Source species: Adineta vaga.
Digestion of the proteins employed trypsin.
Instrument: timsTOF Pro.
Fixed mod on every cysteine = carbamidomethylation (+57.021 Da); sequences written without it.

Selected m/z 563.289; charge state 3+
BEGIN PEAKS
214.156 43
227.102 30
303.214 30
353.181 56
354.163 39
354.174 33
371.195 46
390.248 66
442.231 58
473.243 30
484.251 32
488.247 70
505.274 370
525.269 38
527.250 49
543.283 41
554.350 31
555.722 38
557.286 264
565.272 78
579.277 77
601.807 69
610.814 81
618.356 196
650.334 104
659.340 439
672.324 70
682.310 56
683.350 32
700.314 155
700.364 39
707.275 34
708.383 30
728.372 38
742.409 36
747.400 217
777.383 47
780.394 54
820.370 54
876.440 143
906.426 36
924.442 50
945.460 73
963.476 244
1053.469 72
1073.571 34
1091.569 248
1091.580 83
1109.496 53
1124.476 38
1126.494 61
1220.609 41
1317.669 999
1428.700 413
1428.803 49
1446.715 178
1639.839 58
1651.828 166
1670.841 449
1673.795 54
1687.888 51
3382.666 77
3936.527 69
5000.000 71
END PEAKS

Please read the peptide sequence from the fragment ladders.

The neutral mass is 1686.845 Da for the 3+ precursor at m/z 563.289.

y ions, from the C-terminus, starting at water plus a proton (19.018):
y2 303.214: +284.196 = a mass that would fit K + R
y3 390.248: +87.034 = S
y4 505.274: +115.026 = D
y5 618.356: +113.082 = L/I
y6 747.400: +129.044 = E
y7 876.440: +129.040 = E
y8 963.476: +87.036 = S
y9 1091.569: +128.093 = K
y10 1220.609: +129.040 = E
y11 1317.669: +97.060 = P
y12 1446.715: +129.046 = E
From the last y ion to the intact peptide (MH+): 241.14 = a mass that would fit L/I + Q

Sequence with mass gaps: {241.14}EPEKSEELDS{284.196}. Any L could be I.

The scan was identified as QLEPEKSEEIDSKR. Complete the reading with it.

- QL: calculated 241.143, observed 241.14
- KR: calculated 284.196, observed 284.196
Whole peptide: calculated 1686.842 Da, measured 1686.845.

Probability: 99%
Ion assignments: 303.214 [y2] | 390.248 [y3] | 505.274 [y4] | 618.356 [y5] | 747.400 [y6] | 876.440 [y7] | 963.476 [y8] | 1091.569 [y9] | 1220.609 [y10] | 610.814 [y10(2+)] | 1317.669 [y11] | 659.340 [y11(2+)] | 1446.715 [y12] | 780.394 [y13(2+)] | 371.195 [b3] | 488.247 [y4-NH3] | 945.460 [y8-H2O] | 473.243 [y8-H2O(2+)] | 1073.571 [y9-H2O] | 601.807 [y10-H2O(2+)] | 650.334 [y11-H2O(2+)] | 1428.700 [y12-H2O] | 353.181 [b3-H2O] | 354.163 [b3-NH3] | 579.277 [b5-H2O] | 924.442 [b8-NH3] | 1053.469 [b9-NH3] | 527.250 [b9-NH3(2+)] | 214.156 [a2] | 557.286 [prec-H2O(3+)] | 227.102 [EP internal] | 442.231 [PEKS internal] | 700.314 [PEKSEE internal]